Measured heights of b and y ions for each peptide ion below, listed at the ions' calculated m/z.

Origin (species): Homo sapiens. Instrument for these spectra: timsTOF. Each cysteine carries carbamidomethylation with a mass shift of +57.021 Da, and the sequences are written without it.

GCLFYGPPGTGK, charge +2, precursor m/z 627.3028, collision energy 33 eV
305.1819		999 [y3]
556.3090		844 [y6]
613.3304		814 [y7]
923.4622		773 [y9]
776.3937		747 [y8]
459.2562		525 [y5]
331.1435		448 [b3]
478.2119		427 [b4]
362.2034		397 [y4]
1036.5463		330 [y10]
1107.4928		330 [b11]
641.2752		263 [b5]
204.1343		237 [y2]
892.4022		165 [b8]

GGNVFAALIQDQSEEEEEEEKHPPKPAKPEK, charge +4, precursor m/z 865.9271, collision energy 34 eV
229.0931		999 [b3]
475.2299		733 [b5]
546.2671		699 [b6]
1309.6145		575 [y22(2+)]
1458.2170		566 [y25(2+)]
1245.5852		549 [y21(2+)]
1124.0424		524 [y19(2+)]
328.1616		516 [b4]
373.2082		466 [y3]
617.3042		450 [b7]
730.3882		408 [b8]
843.4723		400 [b9]
757.9199		391 [y13(2+)]
1214.6165		391 [b12]
1086.5579		333 [b11]

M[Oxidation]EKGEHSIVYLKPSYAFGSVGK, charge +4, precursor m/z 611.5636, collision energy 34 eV
1190.5510		999 [b10]
447.2562		944 [y5]
758.4139		843 [y14(2+)]
915.4570		843 [y9]
464.7133		825 [b8(2+)]
408.1713		760 [b7(2+)]
594.3246		724 [y6]
570.8060		605 [y11(2+)]
665.3617		578 [y7]
514.2475		541 [b9(2+)]
595.7792		312 [b10(2+)]
506.7585		238 [y10(2+)]
928.4193		220 [b8]
1012.5098		202 [y10]

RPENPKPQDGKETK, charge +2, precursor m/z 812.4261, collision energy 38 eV
1241.6484		999 [y11]
902.4578		956 [y8]
677.3464		827 [y6]
1062.5327		795 [b9]
805.4050		730 [y7]
562.3195		451 [y5]
497.2467		311 [b4]
722.3944		107 [b6]

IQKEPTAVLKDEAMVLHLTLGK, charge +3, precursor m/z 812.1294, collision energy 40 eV
541.8232		999 [y10(2+)]
833.9816		951 [y15(2+)]
867.4935		884 [b8]
606.3445		845 [y11(2+)]
499.2875		817 [b4]
1059.5850		807 [b19(2+)]
531.3501		768 [y5]
827.4476		759 [b15(2+)]
1033.0718		730 [y19(2+)]
712.3932		720 [b13(2+)]
1211.6816		663 [y11]
968.5504		643 [y18(2+)]
663.8579		624 [y12(2+)]
317.2183		605 [y3]
668.4090		567 [y6]
784.4474		557 [y14(2+)]
370.2449		547 [b3]
727.9054		538 [y13(2+)]
1326.7086		528 [y12]
781.4930		500 [y7]
1011.6019		500 [y9]
980.5775		471 [b9]
1097.1193		288 [y20(2+)]
880.5615		230 [y8]
768.4250		86 [b7]

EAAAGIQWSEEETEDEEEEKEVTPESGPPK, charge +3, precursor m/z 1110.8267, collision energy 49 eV
398.2398		999 [y4]
1495.6309		833 [b27(2+)]
1345.5774		764 [y23(2+)]
400.1827		754 [b5]
584.8140		744 [y11(2+)]
711.3672		735 [y7]
914.4366		656 [b9]
1040.5259		558 [y10]
1172.5219		558 [b11]
827.4046		539 [b8]
1209.0217		539 [y21(2+)]
641.3253		480 [b7]
1252.5377		480 [y22(2+)]
513.2667		215 [b6]
1015.4578		147 [y18(2+)]
1426.7061		88 [y13]

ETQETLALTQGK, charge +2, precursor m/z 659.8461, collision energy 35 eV
433.2405		999 [y4]
546.3246		728 [y5]
831.4935		566 [y8]
617.3617		454 [y6]
332.1928		400 [y3]
359.1561		358 [b3]
960.5360		233 [y9]
702.3304		208 [b6]
589.2464		191 [b5]
886.4517		117 [b8]
488.1987		100 [b4]
730.4457		87 [y7]
1088.5946		79 [y10]
773.3676		46 [b7]

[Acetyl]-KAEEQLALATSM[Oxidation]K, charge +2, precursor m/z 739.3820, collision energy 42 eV
482.2279		999 [y4]
628.2937		785 [b5]
553.2650		758 [y5]
371.1925		661 [b3]
381.1802		634 [y3]
978.5289		262 [y9]
500.2351		200 [b4]

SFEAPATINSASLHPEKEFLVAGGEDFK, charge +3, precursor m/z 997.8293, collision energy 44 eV
364.1503		999 [b3]
1279.1503		885 [y24(2+)]
435.1874		679 [b4]
235.1077		535 [b2]
908.4674		432 [y16(2+)]
1031.0181		414 [y19(2+)]
294.1812		343 [y2]
532.2402		326 [b5]
704.3250		313 [b7]
1088.0394		303 [y20(2+)]
1144.5815		232 [y21(2+)]
603.2773		227 [b6]
652.2937		220 [y6]
670.3483		217 [y12(2+)]
1195.1053		210 [y22(2+)]
987.5020		190 [y18(2+)]
783.3959		180 [y14(2+)]
817.4091		168 [b8]
955.4681		165 [b18(2+)]
1227.6187		163 [b24(2+)]
1085.5444		160 [b20(2+)]
713.8517		158 [b14(2+)]
951.9835		158 [y17(2+)]
1379.1902		150 [y26(2+)]
1082.5516		148 [y10]
1230.6239		148 [y23(2+)]
595.2722		136 [y5]
1314.6688		136 [y25(2+)]
1018.4840		128 [b10]
935.4833		109 [y9]
1211.5942		101 [y11]
851.9254		91 [y15(2+)]
822.3992		72 [y8]
723.3308		69 [y7]
1426.6962		69 [b14]
409.2082		49 [y3]

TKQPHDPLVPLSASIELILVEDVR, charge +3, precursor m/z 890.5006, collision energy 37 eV
692.8828		999 [b13(2+)]
843.4935		794 [y7]
1076.6224		753 [b20(2+)]
358.2085		684 [b3]
617.3253		616 [y5]
678.8903		616 [y12(2+)]
857.4622		616 [b16(2+)]
508.7798		588 [b9(2+)]
970.5462		534 [b18(2+)]
1027.0883		506 [b19(2+)]
274.1874		493 [y2]
914.0042		459 [b17(2+)]
722.4063		445 [y13(2+)]
1285.7362		424 [y11]
730.4094		417 [y6]
518.2569		397 [y4]
707.3471		397 [b6]
827.4747		397 [y15(2+)]
1016.5524		363 [b9]
389.2143		294 [y3]
599.8557		287 [y10(2+)]
917.4839		185 [b8]
1085.6201		185 [y9]
613.8482		89 [b11(2+)]
956.5775		89 [y8]